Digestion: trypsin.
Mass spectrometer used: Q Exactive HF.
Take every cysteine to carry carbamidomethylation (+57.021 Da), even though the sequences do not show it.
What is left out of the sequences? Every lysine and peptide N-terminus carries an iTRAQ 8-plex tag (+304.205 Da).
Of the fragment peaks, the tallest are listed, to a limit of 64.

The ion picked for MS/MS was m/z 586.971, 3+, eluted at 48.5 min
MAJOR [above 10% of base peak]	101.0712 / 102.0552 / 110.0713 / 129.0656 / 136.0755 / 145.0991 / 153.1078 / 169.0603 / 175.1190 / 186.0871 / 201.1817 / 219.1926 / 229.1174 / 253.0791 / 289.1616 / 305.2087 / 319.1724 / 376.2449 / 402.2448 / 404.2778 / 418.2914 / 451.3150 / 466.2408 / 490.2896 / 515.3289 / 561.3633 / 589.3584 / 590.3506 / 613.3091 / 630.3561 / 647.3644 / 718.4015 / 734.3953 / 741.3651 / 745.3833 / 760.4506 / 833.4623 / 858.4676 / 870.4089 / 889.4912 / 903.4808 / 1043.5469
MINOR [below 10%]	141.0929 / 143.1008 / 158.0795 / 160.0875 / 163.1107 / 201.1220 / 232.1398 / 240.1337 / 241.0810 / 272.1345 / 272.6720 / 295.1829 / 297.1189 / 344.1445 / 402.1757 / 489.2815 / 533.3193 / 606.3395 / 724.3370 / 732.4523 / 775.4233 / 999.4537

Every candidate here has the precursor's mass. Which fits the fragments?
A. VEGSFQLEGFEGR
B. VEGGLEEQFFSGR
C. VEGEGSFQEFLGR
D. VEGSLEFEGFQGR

Choice B, VEGGLEEQFFSGR.

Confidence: secure, 99%
Peak identities: immonium E (102.0552) | b4 (647.3644) | y5 (613.3091) | y1 (175.1190) | y4 (466.2408) | b1 (404.2778) | y3 (319.1724) | b5 (760.4506) | y6 (741.3651) | b6 (889.4912) | y7 (870.4089) | b3 (590.3506) | immonium Q (101.0712) | b2 (533.3193) | y3^2 (160.0875) | y8 (999.4537) | y6-17 (724.3370) | a5 (732.4523) | y2 (232.1398)
Likely interfering peptide: ANVEGQLDDLLNR/3 at m/z 587.65, with y2 (289.1616) | y3 (402.2448) | b2 (490.2896) | y4 (515.3289) | b3 (589.3584) | y5 (630.3561) | b4 (718.4015) | y6 (745.3833) | b5 (775.4233) | y7 (858.4676) | b6 (903.4808) | y9 (1043.5469)